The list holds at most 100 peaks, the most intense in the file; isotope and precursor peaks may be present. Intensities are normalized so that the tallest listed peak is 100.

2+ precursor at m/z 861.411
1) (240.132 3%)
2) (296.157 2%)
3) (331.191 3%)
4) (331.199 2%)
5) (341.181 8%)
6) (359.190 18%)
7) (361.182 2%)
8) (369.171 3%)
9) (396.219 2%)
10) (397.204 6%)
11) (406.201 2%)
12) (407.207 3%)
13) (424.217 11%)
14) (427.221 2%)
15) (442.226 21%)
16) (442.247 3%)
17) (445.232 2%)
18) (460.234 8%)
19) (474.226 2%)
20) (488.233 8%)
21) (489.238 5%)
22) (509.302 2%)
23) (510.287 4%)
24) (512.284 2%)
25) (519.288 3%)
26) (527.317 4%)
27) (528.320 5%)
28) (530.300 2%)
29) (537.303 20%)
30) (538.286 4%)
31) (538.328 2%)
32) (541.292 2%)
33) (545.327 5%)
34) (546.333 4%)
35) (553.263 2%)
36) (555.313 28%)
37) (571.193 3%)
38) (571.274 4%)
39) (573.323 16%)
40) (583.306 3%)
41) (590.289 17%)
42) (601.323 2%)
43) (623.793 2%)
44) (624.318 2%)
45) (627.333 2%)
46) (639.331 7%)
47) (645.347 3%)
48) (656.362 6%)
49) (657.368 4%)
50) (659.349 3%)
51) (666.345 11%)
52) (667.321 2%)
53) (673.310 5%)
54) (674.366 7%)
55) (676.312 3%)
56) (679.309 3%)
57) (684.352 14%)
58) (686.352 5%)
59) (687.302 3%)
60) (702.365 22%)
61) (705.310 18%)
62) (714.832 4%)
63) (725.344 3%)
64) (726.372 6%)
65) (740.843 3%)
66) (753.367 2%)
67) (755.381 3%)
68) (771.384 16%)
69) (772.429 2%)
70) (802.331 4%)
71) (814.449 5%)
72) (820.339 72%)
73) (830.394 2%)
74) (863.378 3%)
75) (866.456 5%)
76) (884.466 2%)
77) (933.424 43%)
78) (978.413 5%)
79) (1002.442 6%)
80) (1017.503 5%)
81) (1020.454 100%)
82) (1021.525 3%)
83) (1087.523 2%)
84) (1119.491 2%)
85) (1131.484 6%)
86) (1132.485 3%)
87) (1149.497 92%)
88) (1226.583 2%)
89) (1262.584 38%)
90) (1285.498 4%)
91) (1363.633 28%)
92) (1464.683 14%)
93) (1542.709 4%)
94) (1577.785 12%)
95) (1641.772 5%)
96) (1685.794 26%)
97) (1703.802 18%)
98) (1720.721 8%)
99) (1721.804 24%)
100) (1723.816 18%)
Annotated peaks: 361.182 y3; 590.289 y5; 705.310 y6; 820.339 y7; 933.424 y8; 1020.454 y9; 1149.497 y10; 1262.584 y11; 1363.633 y12; 1464.683 y13; 1577.785 y14; 359.190 b4; 460.234 b5; 573.323 b6; 702.365 b7; 1017.503 b10; 687.302 y6-H2O; 802.331 y7-H2O; 1002.442 y9-H2O; 1131.484 y10-H2O; 673.310 y12-H2O(2+); 240.132 b3-H2O; 341.181 b4-H2O; 442.226 b5-H2O; 555.313 b6-H2O; 684.352 b7-H2O; 771.384 b8-H2O; 884.466 b9-H2O; 331.199 a4; 545.327 a6; 674.366 a7; 1721.804 prec; 1132.485 y10-H2O isotope
Proposed peptide: GSLTTLESIDDTQEGR
Est. probability: 0.99
Chemical formula: C69H116N20O31; Bond coverage: 11 of 15; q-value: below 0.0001; Observed mass: 1720.807 Da; Order not fixed by the main ion series: G1-S2, T12-Q13, E14-R16

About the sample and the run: The study characterises the proteome of rainbow trout coelomic fluid and looks for proteins that explain why salmonid eggs stay viable after ovulation. Coelomic fluid from three salmonid species was compared with ovarian fluid from non-salmonid fishes. Rainbow trout coelomic fluid was also fractionated by gel filtration and anion exchange, and the fractions that preserved egg viability were analysed. enzyme=trypsin. The spectra were recorded on timsTOF Pro.